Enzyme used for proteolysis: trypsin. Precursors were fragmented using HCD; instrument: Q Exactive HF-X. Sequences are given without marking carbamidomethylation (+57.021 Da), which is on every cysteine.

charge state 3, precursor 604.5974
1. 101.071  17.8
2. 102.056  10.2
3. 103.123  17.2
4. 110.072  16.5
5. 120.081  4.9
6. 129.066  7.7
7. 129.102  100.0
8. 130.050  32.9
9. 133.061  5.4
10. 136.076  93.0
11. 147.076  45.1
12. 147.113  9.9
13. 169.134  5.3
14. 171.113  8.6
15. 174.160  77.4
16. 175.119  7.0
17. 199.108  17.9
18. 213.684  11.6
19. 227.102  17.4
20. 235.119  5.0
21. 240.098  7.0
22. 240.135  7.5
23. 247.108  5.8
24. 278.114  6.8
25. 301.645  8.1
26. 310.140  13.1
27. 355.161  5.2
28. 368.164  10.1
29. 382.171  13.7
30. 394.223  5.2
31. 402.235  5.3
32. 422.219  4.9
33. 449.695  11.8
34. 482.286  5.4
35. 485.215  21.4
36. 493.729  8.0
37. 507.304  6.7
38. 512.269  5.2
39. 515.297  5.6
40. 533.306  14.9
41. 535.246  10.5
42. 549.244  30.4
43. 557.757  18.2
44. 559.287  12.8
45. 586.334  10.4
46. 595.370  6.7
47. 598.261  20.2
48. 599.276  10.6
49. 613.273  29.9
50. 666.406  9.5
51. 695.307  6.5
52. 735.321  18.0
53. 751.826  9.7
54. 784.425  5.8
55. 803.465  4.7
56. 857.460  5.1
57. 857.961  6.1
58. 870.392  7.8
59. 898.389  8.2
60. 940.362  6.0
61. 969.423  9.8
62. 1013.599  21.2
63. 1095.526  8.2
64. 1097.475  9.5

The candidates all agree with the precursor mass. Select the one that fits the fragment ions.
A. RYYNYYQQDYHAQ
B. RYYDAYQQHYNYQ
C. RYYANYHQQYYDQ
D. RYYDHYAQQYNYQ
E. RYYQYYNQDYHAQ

RYYDHYAQQYNYQ, option D.

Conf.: 0.99
Peak identities: 101.07 = imm Q, 110.07 = imm H, 129.07 = y1-H2O, 130.05 = y1-NH3, 136.08 = imm Y, 147.08 = y1, 310.14 = y2, 368.16 = b5²⁺, 449.70 = b6²⁺, 485.22 = b7²⁺, 549.24 = b8²⁺, 598.26 = b4, 613.27 = b9²⁺, 735.32 = b5, 751.83 = b11²⁺, 870.39 = a6, 898.39 = b6, 969.42 = b7, 1097.48 = b8